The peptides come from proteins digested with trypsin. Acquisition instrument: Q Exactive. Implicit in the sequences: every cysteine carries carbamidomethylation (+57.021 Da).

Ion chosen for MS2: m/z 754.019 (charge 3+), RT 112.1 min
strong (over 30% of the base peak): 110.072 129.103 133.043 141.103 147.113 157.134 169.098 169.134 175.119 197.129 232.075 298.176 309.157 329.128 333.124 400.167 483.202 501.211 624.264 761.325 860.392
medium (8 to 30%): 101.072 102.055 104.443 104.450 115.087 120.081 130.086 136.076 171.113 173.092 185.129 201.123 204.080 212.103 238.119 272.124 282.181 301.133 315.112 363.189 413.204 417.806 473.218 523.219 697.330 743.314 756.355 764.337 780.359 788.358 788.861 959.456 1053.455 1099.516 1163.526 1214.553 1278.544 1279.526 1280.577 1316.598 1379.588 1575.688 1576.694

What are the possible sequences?
ALPACATPVTN(+0.98)GM(+15.99)VVHTCSEK
Chance of being right: 0.98
Alternative assignments: nothing close

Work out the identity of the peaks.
{"329.13": "PAC internal", "157.13": "a2", "129.10": "y1-H2O", "761.33": "y6", "110.07": "Imm-H", "133.04": "Imm-C(cam)", "501.21": "PACAT internal", "147.11": "y1", "400.17": "PACA internal", "333.12": "CAT internal", "860.39": "y7", "624.26": "y5", "298.18": "TPV internal", "1379.59": "y12", "1278.54": "y11", "185.13": "b2", "1214.55": "y11-CH4SO", "130.09": "y1-NH3", "173.09": "y3-H2O²⁺", "413.20": "PVTN(+0.98) internal", "523.22": "y4", "1163.53": "y10", "315.11": "CAT-H2O internal", "1576.69": "y14 M+1", "743.31": "y6-H2O", "959.46": "y8", "1099.52": "y10-CH4SO", "102.06": "Imm-E", "363.19": "y3", "282.18": "b3", "1575.69": "y14", "788.36": "y14²⁺"}

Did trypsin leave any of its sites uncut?
The peptide contains none.